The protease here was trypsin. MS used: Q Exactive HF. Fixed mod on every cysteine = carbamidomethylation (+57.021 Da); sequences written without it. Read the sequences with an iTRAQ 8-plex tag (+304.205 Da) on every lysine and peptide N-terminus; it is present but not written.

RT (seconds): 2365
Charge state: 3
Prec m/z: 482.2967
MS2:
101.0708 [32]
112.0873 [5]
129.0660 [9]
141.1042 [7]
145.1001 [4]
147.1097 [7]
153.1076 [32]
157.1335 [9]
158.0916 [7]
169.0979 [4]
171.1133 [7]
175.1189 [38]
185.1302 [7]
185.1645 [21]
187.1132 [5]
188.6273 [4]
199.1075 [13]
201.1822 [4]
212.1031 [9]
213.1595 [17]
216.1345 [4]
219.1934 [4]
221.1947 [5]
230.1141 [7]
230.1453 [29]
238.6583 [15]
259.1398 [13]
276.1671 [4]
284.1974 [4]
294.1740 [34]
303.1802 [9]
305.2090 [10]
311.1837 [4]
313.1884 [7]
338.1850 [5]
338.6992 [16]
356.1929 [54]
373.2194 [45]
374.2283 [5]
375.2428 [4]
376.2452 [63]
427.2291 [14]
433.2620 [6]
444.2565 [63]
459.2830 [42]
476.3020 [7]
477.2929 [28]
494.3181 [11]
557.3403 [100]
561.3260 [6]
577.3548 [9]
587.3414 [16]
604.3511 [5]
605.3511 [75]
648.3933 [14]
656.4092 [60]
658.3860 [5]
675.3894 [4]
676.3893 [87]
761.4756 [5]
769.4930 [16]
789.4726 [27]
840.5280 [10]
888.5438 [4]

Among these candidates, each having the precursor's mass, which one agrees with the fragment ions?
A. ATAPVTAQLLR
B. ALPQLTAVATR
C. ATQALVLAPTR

Answer: C, ATQALVLAPTR. Matched b and y ions: 3 for A, 3 for B and 15 for C.

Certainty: very high
Explained peaks:
imm Q	101.0708
imm R-NH3	112.0873
int AL-CO	157.1335
y1-NH3	158.0916
int AP	169.0979
int PT-CO	171.1133
y1	175.1189
int AL	185.1302
int LV-CO	185.1645
y3++	187.1132
int PT	199.1075
int TQ-H2O	212.1031
int LV	213.1595
int TQ	230.1141
y2-NH3	259.1398
y2	276.1671
int ALV	284.1974
int QAL	313.1884
y3-NH3	356.1929
y3	373.2194
b1	376.2452
y4-NH3	427.2291
y4	444.2565
b2-H2O	459.2830
b2	477.2929
y5	557.3403
a3	577.3548
b3-H2O	587.3414
b3	605.3511
a4	648.3933
y6	656.4092
b4-H2O	658.3860
b4	676.3893
y7	769.4930
b5	789.4726
y8	840.5280
b6	888.5438